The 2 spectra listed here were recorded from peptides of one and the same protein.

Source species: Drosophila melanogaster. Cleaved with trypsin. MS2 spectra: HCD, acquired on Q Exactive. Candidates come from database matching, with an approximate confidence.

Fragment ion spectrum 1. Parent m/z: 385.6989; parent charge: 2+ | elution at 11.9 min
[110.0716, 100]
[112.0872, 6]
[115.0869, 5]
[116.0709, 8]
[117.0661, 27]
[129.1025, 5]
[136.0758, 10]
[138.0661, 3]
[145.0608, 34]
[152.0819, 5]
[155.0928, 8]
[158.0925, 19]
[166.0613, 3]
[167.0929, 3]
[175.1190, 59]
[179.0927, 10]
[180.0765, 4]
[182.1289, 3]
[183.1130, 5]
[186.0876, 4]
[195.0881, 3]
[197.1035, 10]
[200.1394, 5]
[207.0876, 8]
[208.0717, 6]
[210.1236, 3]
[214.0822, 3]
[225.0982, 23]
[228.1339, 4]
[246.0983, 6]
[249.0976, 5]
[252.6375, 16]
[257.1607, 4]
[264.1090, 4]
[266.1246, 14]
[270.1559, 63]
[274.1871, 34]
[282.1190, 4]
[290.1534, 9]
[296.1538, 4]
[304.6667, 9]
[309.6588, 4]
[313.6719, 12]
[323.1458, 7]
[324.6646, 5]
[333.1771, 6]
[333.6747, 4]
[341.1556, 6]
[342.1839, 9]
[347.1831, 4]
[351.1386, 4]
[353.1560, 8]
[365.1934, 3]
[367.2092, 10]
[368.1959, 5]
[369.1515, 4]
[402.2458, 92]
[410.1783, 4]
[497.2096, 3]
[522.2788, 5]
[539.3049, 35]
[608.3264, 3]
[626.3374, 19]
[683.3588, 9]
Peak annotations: y1 175.1190; y2 274.1871; y3 402.2458; y4 539.3049; y4 2+ 270.1559; y5 626.3374; y5 2+ 313.6719; y6 683.3588; y6 2+ 342.1839; b2 145.0608; b4 369.1515; b5 497.2096; y1-NH3 158.0925; y2-NH3 257.1607; y4-NH3 522.2788; y5-H2O 608.3264; y5-H2O 2+ 304.6667; y6-H2O 2+ 333.1771; b3-H2O 214.0822; b4-H2O 351.1386; a2 117.0661; a4 341.1556; SH-CO internal 197.1035; QV-CO internal 200.1394; SH-H2O internal 207.0876; SH internal 225.0982; QV internal 228.1339; GSH-H2O internal 264.1090; HQ internal 266.1246; GSH internal 282.1190; SHQ internal 353.1560; HQV internal 365.1934; GSHQ internal 410.1783; immonium H 110.0716; immonium R-NH3 112.0872
Call: SGSHQVR
Match probability: 0.99

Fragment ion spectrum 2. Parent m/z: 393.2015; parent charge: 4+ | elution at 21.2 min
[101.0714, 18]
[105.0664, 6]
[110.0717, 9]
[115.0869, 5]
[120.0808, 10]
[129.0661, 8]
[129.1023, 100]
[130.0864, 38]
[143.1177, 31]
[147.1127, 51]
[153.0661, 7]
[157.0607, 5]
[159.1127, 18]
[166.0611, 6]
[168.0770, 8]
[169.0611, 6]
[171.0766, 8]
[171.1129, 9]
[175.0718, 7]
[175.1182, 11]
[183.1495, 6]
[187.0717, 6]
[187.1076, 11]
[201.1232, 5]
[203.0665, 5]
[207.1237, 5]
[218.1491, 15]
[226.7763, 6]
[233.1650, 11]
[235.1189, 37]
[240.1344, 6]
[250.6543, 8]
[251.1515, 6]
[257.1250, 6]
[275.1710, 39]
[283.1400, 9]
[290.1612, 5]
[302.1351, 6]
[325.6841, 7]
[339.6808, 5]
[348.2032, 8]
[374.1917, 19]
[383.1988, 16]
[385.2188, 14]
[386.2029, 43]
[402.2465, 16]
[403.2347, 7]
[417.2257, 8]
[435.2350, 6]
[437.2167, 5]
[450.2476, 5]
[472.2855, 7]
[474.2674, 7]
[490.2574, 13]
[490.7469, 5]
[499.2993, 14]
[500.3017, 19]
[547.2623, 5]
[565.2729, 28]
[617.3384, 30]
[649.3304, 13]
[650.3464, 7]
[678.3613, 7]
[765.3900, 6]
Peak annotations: y1 147.1127; y2 218.1491; y3 275.1710; y4 403.2347; y5 490.2574; b2 203.0665; b5 565.2729; b5 2+ 283.1400; b6 678.3613; b6 2+ 339.6808; b7 765.3900; b7 2+ 383.1988; y1-H2O 129.1023; y1-NH3 130.0864; y2-NH3 201.1232; y4-H2O 385.2188; y4-NH3 386.2029; b5-H2O 547.2623; b7-H2O 2+ 374.1917; a2 175.0718; QGA internal 257.1250; SVD internal 302.1351; PHI internal 348.2032; PHIS internal 435.2350; SKPH internal 450.2476; PHISVD internal 649.3304; immonium Q 101.0714; immonium H 110.0717
Call: N[+0.9840]SKPHISVDTSQGAK
Match probability: 0.98

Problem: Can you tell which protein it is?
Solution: Endoplasmic reticulum chaperone BiP (Hsc70-3, P29844).

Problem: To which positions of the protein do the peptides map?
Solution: NSKPHISVDTSQGAK (124-138), SGSHQVR (300-306).

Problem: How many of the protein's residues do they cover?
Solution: 3% (22 of 656 residues).